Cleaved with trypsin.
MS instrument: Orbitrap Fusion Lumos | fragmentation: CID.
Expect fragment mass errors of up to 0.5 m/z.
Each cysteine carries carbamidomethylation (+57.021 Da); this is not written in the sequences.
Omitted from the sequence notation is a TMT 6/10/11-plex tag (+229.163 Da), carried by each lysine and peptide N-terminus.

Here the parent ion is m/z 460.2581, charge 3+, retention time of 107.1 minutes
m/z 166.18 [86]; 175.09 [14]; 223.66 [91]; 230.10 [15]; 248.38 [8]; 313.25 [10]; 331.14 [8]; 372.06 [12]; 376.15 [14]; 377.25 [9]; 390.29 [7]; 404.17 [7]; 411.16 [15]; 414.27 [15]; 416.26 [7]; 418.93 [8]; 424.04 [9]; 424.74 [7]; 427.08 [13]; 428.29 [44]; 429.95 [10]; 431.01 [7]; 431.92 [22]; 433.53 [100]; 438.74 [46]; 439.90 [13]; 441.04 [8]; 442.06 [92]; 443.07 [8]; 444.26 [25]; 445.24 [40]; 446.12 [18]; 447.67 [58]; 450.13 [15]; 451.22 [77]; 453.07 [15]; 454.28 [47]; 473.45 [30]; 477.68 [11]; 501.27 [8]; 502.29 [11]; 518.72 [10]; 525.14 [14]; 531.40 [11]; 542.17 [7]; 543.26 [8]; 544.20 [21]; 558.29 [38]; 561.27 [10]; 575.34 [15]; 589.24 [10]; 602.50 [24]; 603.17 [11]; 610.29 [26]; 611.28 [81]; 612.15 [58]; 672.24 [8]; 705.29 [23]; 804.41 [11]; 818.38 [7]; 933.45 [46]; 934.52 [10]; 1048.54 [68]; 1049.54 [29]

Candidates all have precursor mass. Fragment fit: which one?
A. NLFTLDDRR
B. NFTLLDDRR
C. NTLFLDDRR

Candidate C. Matching b and y ions: 12 for A, 13 for B and 15 for C.

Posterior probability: 0.99
Peak annotations: 175.09 y1+ | 331.14 y2+ | 166.18 y2++ | 223.66 y3++ | 561.27 y4+ | 411.16 y6++ | 518.72 y8++ | 445.24 b2+ | 558.29 b3+ | 705.29 b4+ | 818.38 b5+ | 933.45 b6+ | 1048.54 b7+ | 313.25 y2-H2O+ | 543.26 y4-H2O+ | 544.20 y4-NH3+ | 454.28 prec-H2O+++ | 1049.54 b7+ iso1